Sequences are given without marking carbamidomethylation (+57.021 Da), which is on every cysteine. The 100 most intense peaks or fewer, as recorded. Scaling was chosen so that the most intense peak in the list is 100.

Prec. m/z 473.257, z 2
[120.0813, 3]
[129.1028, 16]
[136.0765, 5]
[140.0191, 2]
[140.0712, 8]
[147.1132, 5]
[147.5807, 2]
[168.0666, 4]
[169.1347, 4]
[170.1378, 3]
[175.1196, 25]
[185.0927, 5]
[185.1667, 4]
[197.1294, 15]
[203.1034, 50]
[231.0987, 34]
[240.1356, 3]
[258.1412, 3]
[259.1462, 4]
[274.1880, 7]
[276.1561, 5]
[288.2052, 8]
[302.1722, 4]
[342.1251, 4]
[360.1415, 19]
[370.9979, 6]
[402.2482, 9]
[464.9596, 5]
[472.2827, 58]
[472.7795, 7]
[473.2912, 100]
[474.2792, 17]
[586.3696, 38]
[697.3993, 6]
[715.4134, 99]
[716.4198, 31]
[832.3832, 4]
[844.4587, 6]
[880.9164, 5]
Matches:
1. TEELAQVR (0.99)
Modified residues: none | Elemental formula: C39H68N12O15 | Theoretical neutral mass: 944.4927 Da | Intensity explained: 51% | Protein: KN motif and ankyrin repeat domain-containing protein 4 (KANK4, Q5T7N3) | Residues: 360-367 | Measured neutral mass: 944.499 Da | Residues the ladder does not order: L4-A5
Peak annotations: y1 (175.1196), a2 (203.1034), b2 (231.0987), y2 (274.1880), b3 (360.1415), y3 (402.2482), y5 (586.3696), y6-H2O (697.3993), y6 (715.4134), y6 13C (716.4198), y7 (844.4587)

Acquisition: The sample material stems from Homo sapiens. The sample was digested using trypsin. Acquired with HCD fragmentation.